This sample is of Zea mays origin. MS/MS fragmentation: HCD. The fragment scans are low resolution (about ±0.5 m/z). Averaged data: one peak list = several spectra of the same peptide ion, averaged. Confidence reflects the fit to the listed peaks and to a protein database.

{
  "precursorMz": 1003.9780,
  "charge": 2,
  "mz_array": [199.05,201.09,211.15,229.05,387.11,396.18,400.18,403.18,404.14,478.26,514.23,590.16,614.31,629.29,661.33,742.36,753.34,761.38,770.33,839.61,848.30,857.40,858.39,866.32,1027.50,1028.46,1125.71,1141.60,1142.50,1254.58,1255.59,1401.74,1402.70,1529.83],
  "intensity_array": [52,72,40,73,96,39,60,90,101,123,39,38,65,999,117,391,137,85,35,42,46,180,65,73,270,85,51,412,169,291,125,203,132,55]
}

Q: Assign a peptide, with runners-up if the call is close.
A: DSM[+15.9949]QQFINGLDIPEEVR [secure, 99%]

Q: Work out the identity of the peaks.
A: 403.18 y3; 478.26 b4; 629.29 y5; 742.36 y6; 753.34 b6; 848.30 b7-H2O; 857.40 y7; 858.39 y7 M+1; 866.32 b7; 1027.50 y9; 1028.46 y9 M+1; 1141.60 y10; 1142.50 y10 M+1; 1254.58 y11; 1255.59 y11 M+1; 1401.74 y12; 1402.70 y12 M+1; 1529.83 y13

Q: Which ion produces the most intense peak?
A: The ion observed at m/z 629.29 is y5. It represents the last 5 residues (PEEVR), charge 1+.

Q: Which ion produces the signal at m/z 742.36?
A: m/z 742.36 is labelled y6, which refers to the last 6 residues (IPEEVR), charge 1+.

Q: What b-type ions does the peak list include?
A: b4, b6 and b7.

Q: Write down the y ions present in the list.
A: y3, y5, y6, y7, y9, y10, y11, y12 and y13.